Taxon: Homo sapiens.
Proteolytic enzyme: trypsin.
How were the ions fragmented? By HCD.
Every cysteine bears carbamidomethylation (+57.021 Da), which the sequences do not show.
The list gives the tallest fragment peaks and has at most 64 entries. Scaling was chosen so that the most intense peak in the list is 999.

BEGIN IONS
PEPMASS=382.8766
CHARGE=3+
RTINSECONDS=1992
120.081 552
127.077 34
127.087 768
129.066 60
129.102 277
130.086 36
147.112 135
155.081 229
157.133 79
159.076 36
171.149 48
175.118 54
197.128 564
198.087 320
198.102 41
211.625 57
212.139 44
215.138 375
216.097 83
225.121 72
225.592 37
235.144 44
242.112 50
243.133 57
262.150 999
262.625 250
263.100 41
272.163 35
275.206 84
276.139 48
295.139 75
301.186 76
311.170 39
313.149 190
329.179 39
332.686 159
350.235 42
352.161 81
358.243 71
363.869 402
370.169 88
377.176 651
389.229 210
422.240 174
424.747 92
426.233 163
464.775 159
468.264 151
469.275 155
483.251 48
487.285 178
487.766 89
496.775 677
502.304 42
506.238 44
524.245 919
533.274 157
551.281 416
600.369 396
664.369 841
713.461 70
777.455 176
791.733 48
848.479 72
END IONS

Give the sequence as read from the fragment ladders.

Converting the precursor at m/z 382.8766 (3+) to neutral mass gives 1145.608 Da.

y ions in order from the C-terminus, measured from water plus a proton (19.018):
y1 147.112: +128.094 = K
y2 275.206: +128.094 = K
y3 422.240: +147.034 = M(+15.99)
y4 551.281: +129.041 = E
y5 664.369: +113.088 = L/I
y6 777.455: +113.086 = L/I
y7 848.479: +71.024 = A
Step from the last y ion to MH+: 298.14 = an unassigned stretch

b ions in order from the N-terminus, measured from a proton (1.007):
b2 155.081: +154.074 = tentatively G + P, order unknown
b ion 370.169: +215.088 = tentatively N + T, or Q + S, order unknown
b ion 483.251: +113.082 = L/I

The complement of y 848.479 lies 144.06 from b 155.081: tentatively G + S, order unknown

Reading, N- to C-terminus: (154.074 Da)(144.06 Da)ALLEM(+15.99)KK (unresolved stretches are given as masses). Each L may be isoleucine.

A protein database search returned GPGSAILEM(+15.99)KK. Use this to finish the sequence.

- GP: calculated 154.074, observed 154.074
- GS: calculated 144.053, observed 144.06
Whole peptide: calculated 1145.611 Da, measured 1145.608.

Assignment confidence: 0.99
Peak assignments: 664.369 is y5, 127.087 is a2, 496.775 is y9^2, 551.281 is y4, 363.869 is y10^3, 600.369 is y5-CH4SO, 198.087 is GSA-H2O internal, 129.102 is y1-H2O, 155.081 is b2, 389.229 is y6^2, 313.149 is PGSA internal, 487.285 is y4-CH4SO, 777.455 is y6, 422.240 is y3, 426.233 is PGSAI internal, 332.686 is y5^2, 464.775 is y9-CH4SO^2, 533.274 is y4-H2O, 468.264 is y8^2, 147.112 is y1, 424.747 is y7^2, 487.766 is y9-H2O^2, 370.169 is b5, 275.206 is y2, 216.097 is GSA internal, 352.161 is b5-H2O, 848.479 is y7, 358.243 is y3-CH4SO, 211.625 is y3^2, 242.112 is PGS internal, 483.251 is b6, 329.179 is GSAI internal, 130.086 is y1-NH3